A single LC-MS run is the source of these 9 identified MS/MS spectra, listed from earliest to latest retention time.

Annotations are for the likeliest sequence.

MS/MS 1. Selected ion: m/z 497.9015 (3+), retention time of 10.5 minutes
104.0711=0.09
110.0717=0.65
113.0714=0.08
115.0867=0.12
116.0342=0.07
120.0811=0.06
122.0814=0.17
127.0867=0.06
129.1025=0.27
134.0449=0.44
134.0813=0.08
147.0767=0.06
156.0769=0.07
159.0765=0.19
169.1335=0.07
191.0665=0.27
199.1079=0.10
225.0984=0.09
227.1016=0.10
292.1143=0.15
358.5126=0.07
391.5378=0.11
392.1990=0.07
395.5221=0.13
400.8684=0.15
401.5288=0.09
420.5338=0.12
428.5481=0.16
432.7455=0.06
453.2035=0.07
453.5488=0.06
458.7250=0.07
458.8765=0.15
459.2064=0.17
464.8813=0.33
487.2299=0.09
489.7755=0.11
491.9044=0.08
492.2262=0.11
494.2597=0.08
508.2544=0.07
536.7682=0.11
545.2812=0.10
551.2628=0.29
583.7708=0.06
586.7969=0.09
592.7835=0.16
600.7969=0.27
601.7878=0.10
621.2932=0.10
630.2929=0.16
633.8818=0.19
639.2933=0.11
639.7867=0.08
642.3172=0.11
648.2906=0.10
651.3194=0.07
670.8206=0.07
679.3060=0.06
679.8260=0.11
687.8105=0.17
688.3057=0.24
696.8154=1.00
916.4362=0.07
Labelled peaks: y1 = 134.0449, y2 = 191.0665, y3 = 292.1143, y11++ = 583.7708, y12++ = 648.2906, y13++ = 696.8154, y13+++ = 464.8813, b9++ = 508.2544, b10++ = 536.7682, b11++ = 600.7969, b12++ = 651.3194, b13++ = 679.8260, y1-H2O = 116.0342, y13-H2O++ = 687.8105, y13-NH3++ = 688.3057, b12-H2O++ = 642.3172, b13-H2O++ = 670.8206, a2 = 169.1335, precursor-H2O+++ = 491.9044, precursor-NH3+++ = 492.2262, GT internal = 159.0765, PE-CO internal = 199.1079, PE internal = 227.1016, H immonium = 110.0717
Sequence: VPERHGTTHGQTGD
Chance of being right: 99%
Modified residues: none; Explained intensity: 53%; Neutral mass: 1490.683 Da; Order taken from the database: R4-H9

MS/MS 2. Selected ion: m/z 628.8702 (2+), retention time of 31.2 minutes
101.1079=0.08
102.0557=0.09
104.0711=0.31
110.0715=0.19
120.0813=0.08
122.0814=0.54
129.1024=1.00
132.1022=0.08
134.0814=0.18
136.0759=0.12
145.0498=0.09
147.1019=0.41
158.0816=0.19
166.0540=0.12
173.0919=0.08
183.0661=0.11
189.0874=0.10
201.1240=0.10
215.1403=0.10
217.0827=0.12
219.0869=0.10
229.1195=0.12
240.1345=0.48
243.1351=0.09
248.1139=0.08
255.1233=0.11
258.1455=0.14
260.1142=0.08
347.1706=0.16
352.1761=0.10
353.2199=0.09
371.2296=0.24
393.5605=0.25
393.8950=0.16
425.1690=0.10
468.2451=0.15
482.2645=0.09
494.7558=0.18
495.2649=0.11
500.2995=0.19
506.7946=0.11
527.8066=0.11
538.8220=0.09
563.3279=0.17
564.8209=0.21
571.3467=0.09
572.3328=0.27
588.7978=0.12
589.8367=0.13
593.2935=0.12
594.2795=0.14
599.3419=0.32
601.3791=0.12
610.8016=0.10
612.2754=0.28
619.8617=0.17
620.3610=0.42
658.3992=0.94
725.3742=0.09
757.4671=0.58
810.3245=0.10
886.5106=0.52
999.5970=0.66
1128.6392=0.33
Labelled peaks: y1 = 132.1022, y6 = 601.3791, y7 = 658.3992, y8 = 757.4671, y9 = 886.5106, y10 = 999.5970, y10++ = 500.2995, y11 = 1128.6392, y11++ = 564.8209, b2 = 258.1455, b3 = 371.2296, b5 = 599.3419, b10++ = 527.8066, b11++ = 563.3279, b2-H2O = 240.1345, b3-H2O = 353.2199, b4-H2O = 482.2645, a1 = 101.1079, a5 = 571.3467, precursor-H2O++ = 619.8617, precursor-NH3++ = 620.3610, EV-CO internal = 201.1240, EI-CO internal = 215.1403, EV internal = 229.1195, EI internal = 243.1351, E immonium = 102.0557
Sequence: KEIEVGGGRKAI
Chance of being right: 99%
Modified residues: none; Explained intensity: 49%; Neutral mass: 1255.726 Da; Order taken from the database: G7-K10

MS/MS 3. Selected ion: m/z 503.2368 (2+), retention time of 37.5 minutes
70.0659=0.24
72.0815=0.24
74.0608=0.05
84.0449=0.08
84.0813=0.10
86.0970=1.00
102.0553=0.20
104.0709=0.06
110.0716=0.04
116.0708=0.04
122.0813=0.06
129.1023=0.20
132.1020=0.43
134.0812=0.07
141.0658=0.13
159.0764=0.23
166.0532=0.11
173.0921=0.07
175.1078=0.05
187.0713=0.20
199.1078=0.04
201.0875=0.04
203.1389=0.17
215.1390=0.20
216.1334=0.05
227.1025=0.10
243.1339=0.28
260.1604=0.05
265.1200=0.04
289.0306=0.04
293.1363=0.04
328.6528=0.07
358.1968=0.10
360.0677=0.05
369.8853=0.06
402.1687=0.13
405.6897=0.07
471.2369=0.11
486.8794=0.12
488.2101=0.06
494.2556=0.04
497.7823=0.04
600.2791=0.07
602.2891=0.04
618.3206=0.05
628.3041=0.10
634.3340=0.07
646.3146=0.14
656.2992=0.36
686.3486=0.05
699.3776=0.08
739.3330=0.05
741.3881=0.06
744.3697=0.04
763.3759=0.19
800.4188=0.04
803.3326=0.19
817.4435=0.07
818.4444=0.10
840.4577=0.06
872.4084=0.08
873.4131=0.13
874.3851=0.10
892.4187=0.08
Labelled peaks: y1 = 132.1020, y2 = 203.1389, b4 = 488.2101, b5++ = 293.1363, b6 = 656.2992, b6++ = 328.6528, b7 = 803.3326, b7++ = 402.1687, b7-CH4SO = 739.3330, a6 = 628.3041, precursor-CH4SO++ = 471.2369, P immonium = 70.0659, E-H2O immonium = 84.0449, L/I immonium = 86.0970, E immonium = 102.0553
Sequence: REDSPAM[+15.9949]AL
Chance of being right: 98%
Modified residues: oxidation on M7; Explained intensity: 42%; Neutral mass: 1004.459 Da; Order taken from the database: R1-S4

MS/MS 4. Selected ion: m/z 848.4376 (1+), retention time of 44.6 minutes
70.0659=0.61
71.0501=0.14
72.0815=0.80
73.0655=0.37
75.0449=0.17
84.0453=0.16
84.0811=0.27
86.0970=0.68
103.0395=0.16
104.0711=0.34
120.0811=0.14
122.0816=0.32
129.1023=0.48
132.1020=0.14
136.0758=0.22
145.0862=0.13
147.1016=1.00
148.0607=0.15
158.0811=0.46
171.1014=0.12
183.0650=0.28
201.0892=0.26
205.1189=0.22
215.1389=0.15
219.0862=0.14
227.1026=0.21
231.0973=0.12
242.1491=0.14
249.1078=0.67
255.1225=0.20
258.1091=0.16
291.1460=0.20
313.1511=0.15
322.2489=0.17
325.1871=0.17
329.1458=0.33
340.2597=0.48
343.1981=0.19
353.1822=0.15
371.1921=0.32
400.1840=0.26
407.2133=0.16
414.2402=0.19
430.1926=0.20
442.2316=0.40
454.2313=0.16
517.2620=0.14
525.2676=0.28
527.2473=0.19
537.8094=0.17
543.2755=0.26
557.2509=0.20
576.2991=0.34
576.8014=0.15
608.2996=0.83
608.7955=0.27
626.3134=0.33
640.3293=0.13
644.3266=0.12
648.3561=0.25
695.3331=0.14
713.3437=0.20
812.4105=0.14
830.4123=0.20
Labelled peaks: y2 = 205.1189, y4 = 407.2133, y7 = 648.3561, b2 = 201.0892, b4 = 371.1921, b5 = 442.2316, b6 = 543.2755, b7 = 644.3266, y6-H2O = 517.2620, b4-H2O = 353.1822, b6-H2O = 525.2676, b7-H2O = 626.3134, b8-H2O = 713.3437, a4 = 343.1981, IGA internal = 242.1491, V immonium = 72.0815, E-H2O immonium = 84.0453, L/I immonium = 86.0970
Sequence: AEIGATTSV
Chance of being right: 99%
Modified residues: none; Explained intensity: 29%; Neutral mass: 847.430 Da; Order taken from the database: A1-E2, I3-G4, S8-V9

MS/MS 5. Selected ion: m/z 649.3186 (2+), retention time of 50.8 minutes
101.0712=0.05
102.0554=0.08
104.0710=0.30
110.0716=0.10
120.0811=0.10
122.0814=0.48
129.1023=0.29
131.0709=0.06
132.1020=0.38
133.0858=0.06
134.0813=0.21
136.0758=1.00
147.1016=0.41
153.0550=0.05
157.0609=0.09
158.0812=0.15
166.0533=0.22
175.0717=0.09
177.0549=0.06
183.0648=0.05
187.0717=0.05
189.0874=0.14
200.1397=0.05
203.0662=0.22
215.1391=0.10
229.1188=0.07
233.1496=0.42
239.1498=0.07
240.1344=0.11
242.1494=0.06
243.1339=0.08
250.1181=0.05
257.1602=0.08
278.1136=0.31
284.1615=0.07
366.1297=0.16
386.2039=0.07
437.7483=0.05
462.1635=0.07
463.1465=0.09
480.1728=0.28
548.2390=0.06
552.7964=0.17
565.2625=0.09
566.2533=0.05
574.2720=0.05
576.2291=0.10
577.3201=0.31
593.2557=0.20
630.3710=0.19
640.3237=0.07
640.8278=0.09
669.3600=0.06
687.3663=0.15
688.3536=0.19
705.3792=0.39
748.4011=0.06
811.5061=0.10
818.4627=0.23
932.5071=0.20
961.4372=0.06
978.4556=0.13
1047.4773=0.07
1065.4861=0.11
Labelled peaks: y1 = 132.1020, y2 = 233.1496, y5 = 577.3201, y6 = 705.3792, y7 = 818.4627, y8 = 932.5071, b2 = 203.0662, b3 = 366.1297, b4 = 480.1728, b5 = 593.2557, b8 = 978.4556, b9 = 1065.4861, y2-H2O = 215.1391, y6-H2O = 687.3663, y6-NH3 = 688.3536, b4-H2O = 462.1635, b4-NH3 = 463.1465, b5-NH3 = 576.2291, b9-H2O = 1047.4773, a2 = 175.0717, a5 = 565.2625, ST internal = 189.0874, IQ internal = 242.1494, YN-CO internal = 250.1181, QK internal = 257.1602, YN internal = 278.1136, QKE internal = 386.2039, Q immonium = 101.0712, E immonium = 102.0554, Y immonium = 136.0758
Sequence: SDYNIQKESTL
Chance of being right: 99%
Modified residues: none; Explained intensity: 59%; Neutral mass: 1296.623 Da; Order taken from the database: S1-D2, K7-E8

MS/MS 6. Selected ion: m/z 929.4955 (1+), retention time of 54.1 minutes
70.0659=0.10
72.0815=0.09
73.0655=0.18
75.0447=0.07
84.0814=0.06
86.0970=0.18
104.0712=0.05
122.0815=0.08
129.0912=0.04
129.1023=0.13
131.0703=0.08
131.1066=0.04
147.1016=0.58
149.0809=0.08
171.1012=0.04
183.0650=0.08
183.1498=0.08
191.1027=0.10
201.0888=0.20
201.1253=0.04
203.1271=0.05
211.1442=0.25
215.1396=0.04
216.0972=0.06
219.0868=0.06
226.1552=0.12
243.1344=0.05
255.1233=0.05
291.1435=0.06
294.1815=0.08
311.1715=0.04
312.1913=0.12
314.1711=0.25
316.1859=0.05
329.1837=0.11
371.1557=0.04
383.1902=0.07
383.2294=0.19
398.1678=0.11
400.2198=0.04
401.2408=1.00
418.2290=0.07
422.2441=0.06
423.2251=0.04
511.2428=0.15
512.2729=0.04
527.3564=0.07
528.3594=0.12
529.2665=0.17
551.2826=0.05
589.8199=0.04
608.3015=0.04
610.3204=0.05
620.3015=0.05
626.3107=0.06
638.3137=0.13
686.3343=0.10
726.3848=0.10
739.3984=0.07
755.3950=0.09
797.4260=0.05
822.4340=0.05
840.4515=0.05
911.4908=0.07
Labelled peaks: y2 = 191.1027, y4 = 401.2408, b2 = 201.0888, b3 = 314.1711, b5 = 529.2665, b6 = 626.3107, b7 = 739.3984, b8 = 840.4515, y4-H2O = 383.2294, y5-NH3 = 512.2729, b4-H2O = 383.1902, b5-H2O = 511.2428, b6-H2O = 608.3015, b8-H2O = 822.4340, precursor-H2O = 911.4908, PL-CO internal = 183.1498, LS internal = 201.1253, PL internal = 211.1442, LT internal = 215.1396, SQ internal = 216.0972, EL internal = 243.1344, PLT-H2O internal = 294.1815, LSQ-H2O internal = 311.1715, PLT internal = 312.1913, LSQ internal = 329.1837, P immonium = 70.0659, L/I immonium = 86.0970
Sequence: AELSQPLTA
Chance of being right: 99%
Modified residues: none; Explained intensity: 53%; Neutral mass: 928.488 Da; Order taken from the database: A1-E2, S4-Q5

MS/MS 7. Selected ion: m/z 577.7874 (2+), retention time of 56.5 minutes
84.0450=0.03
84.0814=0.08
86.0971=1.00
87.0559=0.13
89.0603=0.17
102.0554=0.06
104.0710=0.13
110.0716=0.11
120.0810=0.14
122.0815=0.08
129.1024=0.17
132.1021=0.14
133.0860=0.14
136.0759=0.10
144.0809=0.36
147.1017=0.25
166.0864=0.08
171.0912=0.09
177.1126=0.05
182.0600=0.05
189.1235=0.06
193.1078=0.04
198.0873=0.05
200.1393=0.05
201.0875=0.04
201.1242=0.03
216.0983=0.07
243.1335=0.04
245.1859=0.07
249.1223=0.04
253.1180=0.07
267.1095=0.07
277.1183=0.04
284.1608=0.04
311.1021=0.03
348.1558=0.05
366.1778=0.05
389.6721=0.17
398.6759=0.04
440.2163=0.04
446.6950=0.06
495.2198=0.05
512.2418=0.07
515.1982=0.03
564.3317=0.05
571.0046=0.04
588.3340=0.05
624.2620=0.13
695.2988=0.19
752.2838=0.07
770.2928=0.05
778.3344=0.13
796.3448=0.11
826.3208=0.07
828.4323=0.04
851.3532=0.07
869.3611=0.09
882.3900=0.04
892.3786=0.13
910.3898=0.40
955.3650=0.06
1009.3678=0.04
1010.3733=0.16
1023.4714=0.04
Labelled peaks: y1 = 132.1021, y2 = 245.1859, b2 = 267.1095, b3 = 366.1778, b4 = 495.2198, b5 = 624.2620, b6 = 695.2988, b6++ = 348.1558, b7 = 796.3448, b7++ = 398.6759, b8 = 910.3898, b9 = 1023.4714, b9++ = 512.2418, b7-H2O = 778.3344, b7-H2O++ = 389.6721, b8-H2O = 892.3786, b8-H2O++ = 446.6950, a8 = 882.3900, TN-H2O internal = 198.0873, EA internal = 201.0875, TN internal = 216.0983, E-H2O immonium = 84.0450, L/I immonium = 86.0971, N immonium = 87.0559, E immonium = 102.0554, H immonium = 110.0716
Sequence: HEVEEATNIL
Chance of being right: 99%
Modified residues: none; Explained intensity: 52%; Neutral mass: 1153.560 Da; Order taken from the database: H1-E2

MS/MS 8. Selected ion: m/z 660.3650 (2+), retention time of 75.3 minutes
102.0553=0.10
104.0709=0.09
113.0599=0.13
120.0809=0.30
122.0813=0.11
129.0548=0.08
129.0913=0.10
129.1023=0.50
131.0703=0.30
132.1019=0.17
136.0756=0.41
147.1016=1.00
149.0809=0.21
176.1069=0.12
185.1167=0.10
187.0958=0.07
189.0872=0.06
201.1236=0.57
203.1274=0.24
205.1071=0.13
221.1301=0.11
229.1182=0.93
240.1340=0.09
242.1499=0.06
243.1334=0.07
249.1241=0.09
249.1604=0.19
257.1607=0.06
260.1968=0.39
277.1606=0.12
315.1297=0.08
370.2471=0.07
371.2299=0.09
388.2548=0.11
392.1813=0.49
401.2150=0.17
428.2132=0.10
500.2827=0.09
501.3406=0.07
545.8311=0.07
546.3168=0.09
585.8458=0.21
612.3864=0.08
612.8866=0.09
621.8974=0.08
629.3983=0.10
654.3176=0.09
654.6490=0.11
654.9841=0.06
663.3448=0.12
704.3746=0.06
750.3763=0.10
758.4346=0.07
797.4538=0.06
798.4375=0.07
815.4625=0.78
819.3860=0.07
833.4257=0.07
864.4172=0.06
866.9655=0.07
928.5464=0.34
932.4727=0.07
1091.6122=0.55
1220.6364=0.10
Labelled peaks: y1 = 132.1019, y2 = 260.1968, y3 = 388.2548, y4 = 501.3406, y5 = 629.3983, y6 = 758.4346, y7 = 815.4625, y8 = 928.5464, y9 = 1091.6122, b2 = 229.1182, b3 = 392.1813, b7 = 819.3860, b8 = 932.4727, y3-H2O = 370.2471, y3-NH3 = 371.2299, y7-H2O = 797.4538, y7-NH3 = 798.4375, a2 = 201.1236, QI internal = 242.1499, QK internal = 257.1607, GEQ internal = 315.1297, LGEQ internal = 428.2132, E immonium = 102.0553, Y immonium = 136.0756
Sequence: VEYLGEQIQKL
Chance of being right: 99%
Modified residues: none; Explained intensity: 49%; Neutral mass: 1318.715 Da; Order taken from the database: V1-E2

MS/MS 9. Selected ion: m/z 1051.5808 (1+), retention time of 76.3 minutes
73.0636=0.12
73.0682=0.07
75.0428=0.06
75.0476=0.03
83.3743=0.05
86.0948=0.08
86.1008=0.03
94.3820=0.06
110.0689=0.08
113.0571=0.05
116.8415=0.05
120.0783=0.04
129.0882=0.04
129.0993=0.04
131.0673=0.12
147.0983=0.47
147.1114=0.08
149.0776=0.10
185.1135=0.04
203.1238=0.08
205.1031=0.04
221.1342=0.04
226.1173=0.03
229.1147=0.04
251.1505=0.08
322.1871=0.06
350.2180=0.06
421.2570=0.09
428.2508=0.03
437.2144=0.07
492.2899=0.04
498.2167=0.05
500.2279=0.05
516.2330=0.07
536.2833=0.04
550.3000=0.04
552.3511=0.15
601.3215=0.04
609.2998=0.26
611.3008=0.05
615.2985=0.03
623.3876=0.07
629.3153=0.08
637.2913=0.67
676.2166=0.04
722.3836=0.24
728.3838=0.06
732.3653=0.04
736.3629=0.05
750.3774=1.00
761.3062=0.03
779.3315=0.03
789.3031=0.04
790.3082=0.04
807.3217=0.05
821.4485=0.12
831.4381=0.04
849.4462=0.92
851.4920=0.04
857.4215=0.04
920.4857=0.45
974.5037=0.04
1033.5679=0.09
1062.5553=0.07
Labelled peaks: y5 = 552.3511, y6 = 623.3876, y8 = 851.4920, b5 = 500.2279, b6 = 637.2913, b7 = 750.3774, b8 = 849.4462, b9 = 920.4857, b7-H2O = 732.3653, b8-H2O = 831.4381, a6 = 609.2998, a7 = 722.3836, a8 = 821.4485, precursor-H2O = 1033.5679, HL internal = 251.1505, AHL internal = 322.1871, HLV internal = 350.2180, AHLV internal = 421.2570, IDAH internal = 437.2144, L/I immonium = 86.0948, H immonium = 110.0689
Sequence: AEIDAHLVAL
Chance of being right: 99%
Modified residues: none; Explained intensity: 64%; Neutral mass: 1050.574 Da; Order taken from the database: A1-E2, I3-D4

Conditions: Sample from Homo sapiens. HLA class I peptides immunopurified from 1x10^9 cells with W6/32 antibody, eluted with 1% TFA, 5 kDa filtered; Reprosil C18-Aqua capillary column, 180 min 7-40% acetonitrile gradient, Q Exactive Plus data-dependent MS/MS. The peptides were measured without protease digestion. Ions fragmented via HCD.